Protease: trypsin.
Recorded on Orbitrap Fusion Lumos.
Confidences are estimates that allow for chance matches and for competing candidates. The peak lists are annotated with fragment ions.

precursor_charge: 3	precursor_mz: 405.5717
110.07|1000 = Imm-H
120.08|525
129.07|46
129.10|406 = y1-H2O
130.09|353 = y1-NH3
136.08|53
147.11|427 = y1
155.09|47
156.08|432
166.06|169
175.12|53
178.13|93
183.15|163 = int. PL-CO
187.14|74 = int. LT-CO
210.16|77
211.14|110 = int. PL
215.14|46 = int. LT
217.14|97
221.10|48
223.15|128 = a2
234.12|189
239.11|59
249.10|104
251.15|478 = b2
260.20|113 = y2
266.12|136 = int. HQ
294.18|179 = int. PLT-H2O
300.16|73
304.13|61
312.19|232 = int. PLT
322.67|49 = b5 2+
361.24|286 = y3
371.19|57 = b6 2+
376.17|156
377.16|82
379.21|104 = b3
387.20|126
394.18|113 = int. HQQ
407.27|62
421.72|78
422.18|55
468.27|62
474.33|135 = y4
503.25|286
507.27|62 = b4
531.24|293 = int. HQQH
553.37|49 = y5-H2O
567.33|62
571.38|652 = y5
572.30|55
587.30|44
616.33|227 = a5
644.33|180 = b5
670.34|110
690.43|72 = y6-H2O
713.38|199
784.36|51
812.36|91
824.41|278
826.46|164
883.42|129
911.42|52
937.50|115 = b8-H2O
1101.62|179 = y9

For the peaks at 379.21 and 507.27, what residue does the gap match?
The difference is 128.06, which corresponds to glutamine (Q), residue mass 128.06.

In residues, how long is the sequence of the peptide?
10 residues.

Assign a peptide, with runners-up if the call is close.
LHQQHPLTLK (confident)

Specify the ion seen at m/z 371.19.
The signal at m/z 371.19 corresponds to b6 2+, namely the first 6 residues (LHQQHP), charge 2+.

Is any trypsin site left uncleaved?
The peptide contains none.

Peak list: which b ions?
b2, b3, b4, b5 and b6.

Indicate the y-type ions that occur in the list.
y1, y2, y3, y4, y5 and y9.